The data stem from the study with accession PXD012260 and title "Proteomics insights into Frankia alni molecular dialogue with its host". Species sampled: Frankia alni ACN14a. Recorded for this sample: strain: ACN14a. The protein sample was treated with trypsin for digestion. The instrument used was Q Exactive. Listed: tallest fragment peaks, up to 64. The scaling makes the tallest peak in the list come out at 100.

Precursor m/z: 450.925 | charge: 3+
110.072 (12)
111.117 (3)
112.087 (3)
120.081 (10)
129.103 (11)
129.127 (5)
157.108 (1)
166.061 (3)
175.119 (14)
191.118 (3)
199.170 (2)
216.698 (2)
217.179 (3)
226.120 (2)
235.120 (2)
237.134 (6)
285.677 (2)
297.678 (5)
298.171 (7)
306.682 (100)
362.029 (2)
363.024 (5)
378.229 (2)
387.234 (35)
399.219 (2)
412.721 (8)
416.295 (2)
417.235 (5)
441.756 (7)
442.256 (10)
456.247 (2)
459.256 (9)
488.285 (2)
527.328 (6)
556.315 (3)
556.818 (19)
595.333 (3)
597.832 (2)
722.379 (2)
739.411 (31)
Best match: RKLEPDPSRPR (0.90)
PTMs: none | Chemical formula: C57H99N21O17 | Monoisotopic mass: 1349.7528 Da | Explained intensity: 52% | Backbone bonds with an ion: 4 of 10 | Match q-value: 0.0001 | Protein: Response regulator in two-component regulatory system with KdpD, regulation of potassium translocation (OmpR family) (kdpE, Q0RF19) | Taxon: Frankia alni | Order not shown by the fragments: K2-E4, P5-D6, P7-P10
Annotation:
- 112.087: immonium R-NH3
- 157.108: y1-H2O
- 175.119: y1
- 297.678: y5-H2O^2
- 298.171: y5-NH3^2
- 306.682: y5^2
- 412.721: y7^2
- 527.328: b4
- 595.333: y5-NH3
- 597.832: y10^2
- 722.379: b6-NH3
- 739.411: b6